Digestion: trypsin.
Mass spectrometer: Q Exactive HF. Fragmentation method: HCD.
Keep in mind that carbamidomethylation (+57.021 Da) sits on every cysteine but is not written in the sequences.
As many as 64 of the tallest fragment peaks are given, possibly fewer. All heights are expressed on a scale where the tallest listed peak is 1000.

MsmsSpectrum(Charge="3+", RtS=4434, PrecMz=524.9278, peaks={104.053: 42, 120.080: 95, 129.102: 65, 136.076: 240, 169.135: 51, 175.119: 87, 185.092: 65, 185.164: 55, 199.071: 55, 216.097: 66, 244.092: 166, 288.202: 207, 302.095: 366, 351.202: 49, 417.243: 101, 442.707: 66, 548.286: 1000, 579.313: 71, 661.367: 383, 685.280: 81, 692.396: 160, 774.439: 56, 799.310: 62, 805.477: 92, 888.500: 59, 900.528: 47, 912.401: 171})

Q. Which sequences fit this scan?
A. DPNDDKNIIMEIR
Confidence: near certain
Not ruled out: -

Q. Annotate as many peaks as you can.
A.
ion	m/z
y1	175.119
y2	288.202
y3	417.243
y4	548.286
y5	661.367
y7	888.500
b6	685.280
b7	799.310
b8	912.401
a2	185.092
Imm-M	104.053

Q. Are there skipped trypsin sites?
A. missed=1; after K6.

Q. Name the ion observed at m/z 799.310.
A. mz=799.310; ion=b7; description=the first 7 residues (DPNDDKN), charge 1+

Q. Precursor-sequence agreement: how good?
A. The calculated value is m/z 524.9277, and the resulting error is +0.1 ppm.

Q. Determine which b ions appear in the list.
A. b6, b7 and b8.